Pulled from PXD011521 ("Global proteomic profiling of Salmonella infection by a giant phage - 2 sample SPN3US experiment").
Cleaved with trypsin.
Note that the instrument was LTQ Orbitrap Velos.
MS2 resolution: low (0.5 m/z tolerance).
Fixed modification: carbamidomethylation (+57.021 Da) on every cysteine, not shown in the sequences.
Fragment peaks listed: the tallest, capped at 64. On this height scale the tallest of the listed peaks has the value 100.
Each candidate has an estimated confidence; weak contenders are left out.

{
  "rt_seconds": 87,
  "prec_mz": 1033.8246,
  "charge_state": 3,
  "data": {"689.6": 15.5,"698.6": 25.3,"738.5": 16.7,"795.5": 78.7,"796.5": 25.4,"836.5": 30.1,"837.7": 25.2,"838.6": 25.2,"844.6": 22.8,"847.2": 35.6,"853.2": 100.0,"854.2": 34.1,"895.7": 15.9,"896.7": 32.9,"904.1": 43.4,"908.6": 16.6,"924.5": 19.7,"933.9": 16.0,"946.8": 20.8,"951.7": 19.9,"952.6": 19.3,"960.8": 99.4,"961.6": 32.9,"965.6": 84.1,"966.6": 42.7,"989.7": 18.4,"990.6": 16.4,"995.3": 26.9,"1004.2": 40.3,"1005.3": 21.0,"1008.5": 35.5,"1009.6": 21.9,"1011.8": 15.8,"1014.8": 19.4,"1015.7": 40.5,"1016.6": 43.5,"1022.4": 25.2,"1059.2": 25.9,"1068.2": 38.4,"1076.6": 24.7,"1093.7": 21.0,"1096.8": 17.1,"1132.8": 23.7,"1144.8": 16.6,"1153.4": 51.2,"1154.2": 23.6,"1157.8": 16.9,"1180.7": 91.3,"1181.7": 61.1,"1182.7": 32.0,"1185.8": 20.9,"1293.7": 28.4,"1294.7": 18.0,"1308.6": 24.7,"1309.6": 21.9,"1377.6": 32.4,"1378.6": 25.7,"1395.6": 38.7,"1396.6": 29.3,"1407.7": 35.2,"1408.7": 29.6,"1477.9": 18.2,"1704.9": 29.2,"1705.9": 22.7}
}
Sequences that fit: {"FDHHSIVGDNWSPSLNLSQGLGDDFTLK": "good, 90%"}
Modified residues: none; Bonds covered: 13 of 27; Stretches of unproven order: F1-V7, G8-D9, P13-L15, D23-K28
Peak labels:
  853.2 y16(2+)
  960.8 b17(2+)
  1180.7 y11
  965.6 y9
  795.5 y7
  1153.4 b21(2+)
  904.1 b16(2+)
  966.6 y9 iso1
  1004.2 b18(2+)
  1395.6 b12
  1068.2 b19(2+)
  847.2 b15(2+)
  1008.5 b9
  1407.7 y13
  896.7 y17(2+)
  1377.6 b12-H2O
  836.5 b7
  1408.7 y13 iso1
  1396.6 b12 iso1
  1704.9 y16
  1293.7 y12
  1059.2 b19-H2O(2+)
  796.5 y7 iso1
  698.6 b12(2+)
  1308.6 b11
  1076.6 y10-NH3
  1132.8 y21(2+)
  1705.9 y16 iso1
  1309.6 b11 iso1
  1009.6 b9 iso1
  1093.7 y10
  951.7 b17-H2O(2+)
  989.7 y18(2+)
  1294.7 y12 iso1
  1096.8 b20(2+)
  738.5 y6
  908.6 y8